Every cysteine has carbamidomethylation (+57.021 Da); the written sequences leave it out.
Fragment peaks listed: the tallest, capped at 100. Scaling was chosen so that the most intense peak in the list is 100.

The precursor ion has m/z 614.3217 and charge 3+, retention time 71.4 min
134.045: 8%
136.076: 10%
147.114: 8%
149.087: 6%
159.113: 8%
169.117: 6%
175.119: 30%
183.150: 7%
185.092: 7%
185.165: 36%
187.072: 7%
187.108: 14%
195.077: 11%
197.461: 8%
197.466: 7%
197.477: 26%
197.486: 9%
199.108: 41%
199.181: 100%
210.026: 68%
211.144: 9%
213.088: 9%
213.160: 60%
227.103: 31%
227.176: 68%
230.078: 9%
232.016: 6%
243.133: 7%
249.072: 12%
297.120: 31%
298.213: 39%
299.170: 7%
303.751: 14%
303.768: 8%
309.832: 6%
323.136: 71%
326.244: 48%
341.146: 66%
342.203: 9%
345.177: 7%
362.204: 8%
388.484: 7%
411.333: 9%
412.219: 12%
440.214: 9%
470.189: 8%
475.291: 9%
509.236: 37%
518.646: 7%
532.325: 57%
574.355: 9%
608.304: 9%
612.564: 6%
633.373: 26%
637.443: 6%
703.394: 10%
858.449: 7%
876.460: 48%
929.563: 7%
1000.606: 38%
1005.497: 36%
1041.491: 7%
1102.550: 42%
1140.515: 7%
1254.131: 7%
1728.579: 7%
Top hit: [-17.0265]-QTQVSVLPEGGETPLFR
Confidence: almost certain, 99%
Mods: cyclisation to pyroglutamate on the N-terminus; Monoisotopic mass: 1839.9367 Da; Mass error: +3.6 ppm; Cleavages seen: 9 of 16; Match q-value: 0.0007
Peak annotations: 175.119: y1 | 185.092: a2 | 195.077: b2-18 | 213.088: b2 | 323.136: b3-18 | 341.146: b3 | 412.219: a4 | 440.214: b4 | 470.189: PEGGE internal | 509.236: b5-18 | 532.325: y4 | 608.304: b6-18 | 633.373: y5 | 858.449: y8-18 | 876.460: y8 | 1005.497: y9 | 1102.550: y10

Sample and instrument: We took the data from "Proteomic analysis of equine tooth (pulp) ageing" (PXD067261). Sample: Equus caballus. Label-free proteomics of horse cheek tooth dental pulp to characterise protein changes with ageing and dental disease. Teeth came from mature adult, old healthy and diseased (apical infection) horses, with old healthy teeth as age-matched controls for disease. The sample was digested using trypsin. Spectra from Q Exactive HF.